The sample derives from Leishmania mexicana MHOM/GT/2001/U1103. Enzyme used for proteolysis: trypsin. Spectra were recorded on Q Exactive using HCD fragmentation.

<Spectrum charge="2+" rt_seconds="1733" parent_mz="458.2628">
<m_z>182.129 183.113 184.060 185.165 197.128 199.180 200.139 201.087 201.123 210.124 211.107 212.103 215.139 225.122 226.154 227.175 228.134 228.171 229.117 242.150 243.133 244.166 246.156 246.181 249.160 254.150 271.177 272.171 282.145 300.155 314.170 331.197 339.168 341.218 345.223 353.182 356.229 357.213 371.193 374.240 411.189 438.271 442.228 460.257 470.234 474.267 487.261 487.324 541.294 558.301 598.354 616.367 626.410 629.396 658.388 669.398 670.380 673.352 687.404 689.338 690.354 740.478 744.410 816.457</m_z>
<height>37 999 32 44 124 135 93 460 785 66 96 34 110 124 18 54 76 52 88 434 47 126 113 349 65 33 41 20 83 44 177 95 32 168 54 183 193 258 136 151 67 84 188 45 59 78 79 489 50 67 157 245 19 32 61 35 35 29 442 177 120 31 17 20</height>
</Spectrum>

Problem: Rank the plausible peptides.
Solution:
- EVAELQVK, confident, 99%

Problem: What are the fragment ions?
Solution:
  201.123 a(2)
  487.324 y(4)
  687.404 y(6)
  246.181 y(2)
  357.213 y(3)-NH3
  616.367 y(5)
  356.229 y(3)-H2O
  442.228 internal-AELQ
  353.182 internal-ELQ-H2O
  314.170 internal-AEL
  341.218 internal-LQV
  598.354 y(5)-H2O
  374.240 y(3)
  371.193 internal-ELQ
  244.166 y(4) 2+
  211.107 b(2)-H2O
  229.117 b(2)
  282.145 b(3)-H2O
  411.189 b(4)-H2O
  228.171 y(2)-H2O
  300.155 b(3)
  670.380 y(6)-NH3
  669.398 y(6)-H2O

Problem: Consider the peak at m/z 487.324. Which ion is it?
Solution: The peak at m/z 487.324 belongs to y(4), i.e. the last 4 residues (LQVK), charge 1+.